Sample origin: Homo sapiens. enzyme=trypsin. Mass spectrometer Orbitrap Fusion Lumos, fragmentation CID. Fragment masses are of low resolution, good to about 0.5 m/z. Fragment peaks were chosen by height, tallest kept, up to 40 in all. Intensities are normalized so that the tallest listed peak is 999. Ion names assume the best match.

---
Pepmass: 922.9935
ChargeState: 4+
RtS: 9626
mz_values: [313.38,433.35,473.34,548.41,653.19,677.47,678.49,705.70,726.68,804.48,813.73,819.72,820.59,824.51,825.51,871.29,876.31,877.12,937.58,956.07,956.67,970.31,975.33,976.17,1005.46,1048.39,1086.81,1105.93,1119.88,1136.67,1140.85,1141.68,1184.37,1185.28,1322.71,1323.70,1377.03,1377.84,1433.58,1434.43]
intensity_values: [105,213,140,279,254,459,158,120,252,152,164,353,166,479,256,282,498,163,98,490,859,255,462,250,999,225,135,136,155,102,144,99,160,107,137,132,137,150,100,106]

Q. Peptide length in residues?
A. Residues: 27.

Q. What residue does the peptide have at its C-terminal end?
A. Lysine [K].

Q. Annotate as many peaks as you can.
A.
b14(2+): 876.31
y5: 824.51
b16(2+): 975.33
y4: 677.47
b13(2+): 819.72
y11(2+): 871.29
y3: 548.41
y5 isotope: 825.51
y13(2+): 970.31
b12(2+): 726.68
y2: 433.35
y10(2+): 813.73
y16(2+): 1184.37
y4 isotope: 678.49
y15(2+): 1119.88
b19(2+): 1140.85
b2: 473.34
b21(2+): 1377.03
b11: 1322.71
b11 isotope: 1323.70
y8(2+): 705.70
b9: 1136.67
b22(2+): 1433.58
y6: 937.58

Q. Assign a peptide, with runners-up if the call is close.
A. (tmt)-QDPPGIDLASVEWLVVDESDK(tmt)LFEDGK(tmt)
Conf.: almost certain
Not ruled out: none